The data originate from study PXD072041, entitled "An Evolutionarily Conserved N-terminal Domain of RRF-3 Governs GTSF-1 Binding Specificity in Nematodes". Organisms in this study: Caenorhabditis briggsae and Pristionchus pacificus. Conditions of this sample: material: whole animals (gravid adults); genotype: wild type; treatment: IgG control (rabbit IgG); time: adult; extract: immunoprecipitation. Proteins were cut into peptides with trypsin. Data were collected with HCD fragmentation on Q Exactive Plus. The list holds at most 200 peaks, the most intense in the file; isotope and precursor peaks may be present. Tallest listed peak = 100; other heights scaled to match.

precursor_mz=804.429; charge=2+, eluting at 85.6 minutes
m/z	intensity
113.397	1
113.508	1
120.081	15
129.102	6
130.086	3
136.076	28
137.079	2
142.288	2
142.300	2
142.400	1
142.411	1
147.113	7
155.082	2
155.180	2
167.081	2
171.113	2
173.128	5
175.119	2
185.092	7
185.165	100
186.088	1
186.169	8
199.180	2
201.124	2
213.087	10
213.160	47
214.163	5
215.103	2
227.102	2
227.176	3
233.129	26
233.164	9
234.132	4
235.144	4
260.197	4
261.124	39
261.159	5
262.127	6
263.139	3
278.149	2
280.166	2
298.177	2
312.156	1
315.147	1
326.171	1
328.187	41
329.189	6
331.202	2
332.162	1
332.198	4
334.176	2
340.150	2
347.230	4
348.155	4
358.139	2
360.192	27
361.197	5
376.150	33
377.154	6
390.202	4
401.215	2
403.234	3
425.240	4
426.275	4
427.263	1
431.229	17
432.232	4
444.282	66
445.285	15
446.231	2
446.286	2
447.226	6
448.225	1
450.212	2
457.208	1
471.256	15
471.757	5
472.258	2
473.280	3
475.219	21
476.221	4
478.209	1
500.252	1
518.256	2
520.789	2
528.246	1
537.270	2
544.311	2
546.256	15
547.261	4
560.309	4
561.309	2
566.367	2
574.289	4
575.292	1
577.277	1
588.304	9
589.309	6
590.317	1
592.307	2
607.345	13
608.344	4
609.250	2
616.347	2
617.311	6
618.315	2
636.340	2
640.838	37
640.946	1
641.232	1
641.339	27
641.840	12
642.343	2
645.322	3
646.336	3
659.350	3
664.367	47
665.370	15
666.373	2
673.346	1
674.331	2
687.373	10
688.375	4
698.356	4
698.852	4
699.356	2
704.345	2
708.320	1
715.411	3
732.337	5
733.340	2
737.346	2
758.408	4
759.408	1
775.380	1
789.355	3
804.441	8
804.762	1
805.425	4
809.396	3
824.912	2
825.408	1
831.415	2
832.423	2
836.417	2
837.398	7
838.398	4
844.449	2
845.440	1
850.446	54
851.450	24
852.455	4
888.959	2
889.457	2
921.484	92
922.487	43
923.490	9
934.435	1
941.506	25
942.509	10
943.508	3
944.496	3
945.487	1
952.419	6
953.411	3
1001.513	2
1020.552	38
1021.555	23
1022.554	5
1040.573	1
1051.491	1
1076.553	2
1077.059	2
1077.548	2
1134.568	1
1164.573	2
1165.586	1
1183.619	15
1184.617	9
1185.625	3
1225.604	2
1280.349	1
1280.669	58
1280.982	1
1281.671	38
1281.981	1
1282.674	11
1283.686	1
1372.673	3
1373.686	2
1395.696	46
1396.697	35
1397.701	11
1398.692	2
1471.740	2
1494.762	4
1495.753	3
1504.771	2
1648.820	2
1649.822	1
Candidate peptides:
  IVDPYVAWGYPSLK, very strong
Molecular formula: C79H114N16O20 | Theoretical neutral mass: 1606.8395 Da | Matched intensity: 81% | Organism: Pristionchus pacificus | Precursor neutral mass: 1606.843 Da | Stretches of unproven order: none
Annotation:
* 129.10 = y1-H2O
* 130.09 = y1-NH3
* 136.08 = immonium Y
* 137.08 = immonium Y isotope
* 147.11 = y1
* 167.08 = int PS-H2O
* 171.11 = int VA
* 173.13 = int SL-CO
* 185.09 = int PS
* 185.17 = a2
* 186.17 = a2 isotope
* 201.12 = int SL
* 213.09 = int DP
* 213.16 = b2
* 214.16 = b2 isotope
* 215.10 = int VD
* 233.13 = int PY-CO
* 234.13 = int PY-CO isotope
* 235.14 = int YV-CO
* 260.20 = y2
* 261.12 = int PY
* 262.13 = int PY isotope
* 263.14 = int YV
* 280.17 = int PSL-H2O
* 298.18 = int PSL
* 312.16 = int VDP
* 315.15 = int AWG
* 328.19 = b3
* 329.19 = b3 isotope
* 334.18 = int YVA
* 347.23 = y3
* 348.16 = int YPS
* 360.19 = int PYV
* 361.20 = int PYV isotope
* 376.15 = int DPY
* 377.15 = int DPY isotope
* 425.24 = b4
* 426.28 = y4-H2O
* 431.23 = int PYVA
* 432.23 = int PYVA isotope
* 444.28 = y4
* 445.29 = y4 isotope
* 446.29 = y4 2nd isotope
* 475.22 = int VDPY
* 476.22 = int VDPY isotope
* 478.21 = int AWGY
* 560.31 = a5
* 561.31 = a5 isotope
* 588.30 = b5
* 589.31 = b5 isotope
* 590.32 = b5 2nd isotope
* 592.31 = y10++
* 607.35 = y5
* 608.34 = y5 isotope
* 617.31 = int PYVAW
* 618.32 = int PYVAW isotope
* 640.84 = y11++
* 641.34 = y11++ isotope
* 641.84 = y11++ 2nd isotope
* 642.34 = y11++ 3rd isotope
* 664.37 = y6
* 665.37 = y6 isotope
* 666.37 = y6 2nd isotope
* 674.33 = int PYVAWG
* 687.37 = b6
* 688.38 = b6 isotope
* 698.36 = y12++
* 698.85 = y12++ isotope
* 699.36 = y12++ 2nd isotope
* 758.41 = b7
* 759.41 = b7 isotope
* 850.45 = y7
* 851.45 = y7 isotope
* 852.46 = y7 2nd isotope
* 921.48 = y8
* 922.49 = y8 isotope
* 923.49 = y8 2nd isotope
* 944.50 = b8
* 1001.51 = b9
* 1020.55 = y9
* 1021.56 = y9 isotope
* 1022.55 = y9 2nd isotope
* 1164.57 = b10
* 1165.59 = b10 isotope
* 1183.62 = y10
* 1184.62 = y10 isotope
* 1185.63 = y10 2nd isotope
* 1280.67 = y11
* 1281.67 = y11 isotope
* 1282.67 = y11 2nd isotope
* 1283.69 = y11 3rd isotope
* 1395.70 = y12
* 1396.70 = y12 isotope
* 1397.70 = y12 2nd isotope
* 1494.76 = y13
* 1495.75 = y13 isotope